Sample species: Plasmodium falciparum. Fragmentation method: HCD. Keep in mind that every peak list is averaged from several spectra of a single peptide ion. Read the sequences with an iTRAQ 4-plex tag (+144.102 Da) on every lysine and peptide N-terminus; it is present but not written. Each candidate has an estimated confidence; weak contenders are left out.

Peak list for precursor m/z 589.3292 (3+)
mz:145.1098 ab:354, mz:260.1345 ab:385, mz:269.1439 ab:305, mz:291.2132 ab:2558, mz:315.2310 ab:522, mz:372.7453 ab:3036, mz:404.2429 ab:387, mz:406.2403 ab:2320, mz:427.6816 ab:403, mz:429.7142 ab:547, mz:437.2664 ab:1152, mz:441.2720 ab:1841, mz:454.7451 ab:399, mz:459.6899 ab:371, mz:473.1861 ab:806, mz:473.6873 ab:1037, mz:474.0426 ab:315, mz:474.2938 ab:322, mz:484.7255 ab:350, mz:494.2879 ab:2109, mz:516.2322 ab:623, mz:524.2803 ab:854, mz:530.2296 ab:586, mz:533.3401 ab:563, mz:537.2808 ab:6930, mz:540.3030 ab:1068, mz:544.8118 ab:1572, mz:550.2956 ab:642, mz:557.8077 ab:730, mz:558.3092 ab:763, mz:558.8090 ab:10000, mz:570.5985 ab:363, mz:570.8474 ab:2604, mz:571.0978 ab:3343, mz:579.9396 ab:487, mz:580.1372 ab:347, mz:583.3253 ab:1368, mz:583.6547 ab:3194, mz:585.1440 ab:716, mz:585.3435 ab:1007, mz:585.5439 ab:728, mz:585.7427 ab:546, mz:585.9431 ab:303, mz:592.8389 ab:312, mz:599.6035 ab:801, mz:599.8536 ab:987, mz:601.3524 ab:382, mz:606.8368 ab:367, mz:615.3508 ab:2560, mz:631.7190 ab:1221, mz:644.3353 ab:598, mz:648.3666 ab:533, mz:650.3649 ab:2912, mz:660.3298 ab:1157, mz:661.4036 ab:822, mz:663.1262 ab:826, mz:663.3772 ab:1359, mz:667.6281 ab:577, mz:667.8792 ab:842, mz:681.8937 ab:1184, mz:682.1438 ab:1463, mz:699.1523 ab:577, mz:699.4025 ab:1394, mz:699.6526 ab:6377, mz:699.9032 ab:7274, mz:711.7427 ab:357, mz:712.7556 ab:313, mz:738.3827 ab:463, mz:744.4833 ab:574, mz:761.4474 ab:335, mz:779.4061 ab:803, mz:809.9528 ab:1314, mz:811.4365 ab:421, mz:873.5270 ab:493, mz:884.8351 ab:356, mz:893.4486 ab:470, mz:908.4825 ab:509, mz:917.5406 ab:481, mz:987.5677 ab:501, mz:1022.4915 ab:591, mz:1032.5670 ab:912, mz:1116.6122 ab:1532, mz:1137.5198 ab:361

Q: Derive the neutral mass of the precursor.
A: Computed: 1764.966 Da. Method: (m/z − 1.00728) × 3.

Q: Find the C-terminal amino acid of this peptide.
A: That is lysine (K).

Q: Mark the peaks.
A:
ion	m/z
intact tag	145.1098
y3++	269.1439
y1	291.2132
b3++	315.2310
b4++	372.7453
y2	406.2403
b5++	437.2664
b6++	494.2879
y3	537.2808
b7-NH3++	550.2956
b7++	558.8090
precursor-H2O+++	583.3253
precursor-NH3+++	583.6547
b8-NH3++	606.8368
b8++	615.3508
y4	650.3649
b10++	738.3827
b4	744.4833
y5	779.4061
b5	873.5270
y6	893.4486
b6	987.5677
y7	1022.4915
b7	1116.6122
y8	1137.5198

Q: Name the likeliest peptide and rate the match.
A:
1. KIVDENEIMDK (99%)

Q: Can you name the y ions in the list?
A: y1, y2, y3, y4, y5, y6, y7 and y8.

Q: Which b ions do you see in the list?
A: b3, b4, b5, b6, b7, b8 and b10.

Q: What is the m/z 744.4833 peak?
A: You are looking at b4 at m/z 744.4833, which corresponds to the first 4 residues (KIVD), charge 1+.